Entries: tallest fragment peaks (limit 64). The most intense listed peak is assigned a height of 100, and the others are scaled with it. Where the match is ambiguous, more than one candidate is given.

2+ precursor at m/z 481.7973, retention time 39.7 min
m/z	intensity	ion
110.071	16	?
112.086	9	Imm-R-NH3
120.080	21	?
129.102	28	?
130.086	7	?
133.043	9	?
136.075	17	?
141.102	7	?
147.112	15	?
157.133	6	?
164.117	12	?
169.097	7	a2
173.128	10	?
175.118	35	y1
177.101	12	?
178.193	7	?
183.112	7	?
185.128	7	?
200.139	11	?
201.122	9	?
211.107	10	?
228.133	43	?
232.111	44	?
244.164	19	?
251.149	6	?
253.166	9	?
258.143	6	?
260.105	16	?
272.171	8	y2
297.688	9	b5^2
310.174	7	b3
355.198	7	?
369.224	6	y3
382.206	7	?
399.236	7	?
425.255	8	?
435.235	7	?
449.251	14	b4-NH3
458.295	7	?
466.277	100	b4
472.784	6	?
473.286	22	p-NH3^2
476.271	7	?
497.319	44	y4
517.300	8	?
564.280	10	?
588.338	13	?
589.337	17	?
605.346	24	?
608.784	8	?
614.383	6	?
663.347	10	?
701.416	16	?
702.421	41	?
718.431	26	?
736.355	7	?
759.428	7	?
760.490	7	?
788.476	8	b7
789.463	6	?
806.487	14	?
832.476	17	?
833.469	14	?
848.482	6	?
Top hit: D[Dehydrated]VIRKPPR
Match confidence: high, 85%
PTMs: dehydration on D1
Molecular formula: C43H75N15O10
Theoretical neutral mass: 961.5821 Da
Mass error: -2.2 ppm
Share of listed intensity explained: 29%
Bond coverage: 5 of 7
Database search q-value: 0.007
Precursor neutral mass: 961.580 Da
Residues the ladder does not order: D1-I3

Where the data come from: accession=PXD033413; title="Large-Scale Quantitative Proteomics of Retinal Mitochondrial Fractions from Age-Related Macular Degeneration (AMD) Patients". Material from Homo sapiens was analysed. Peptides were produced with trypsin as the protease. Note that the instrument was Orbitrap Fusion Lumos.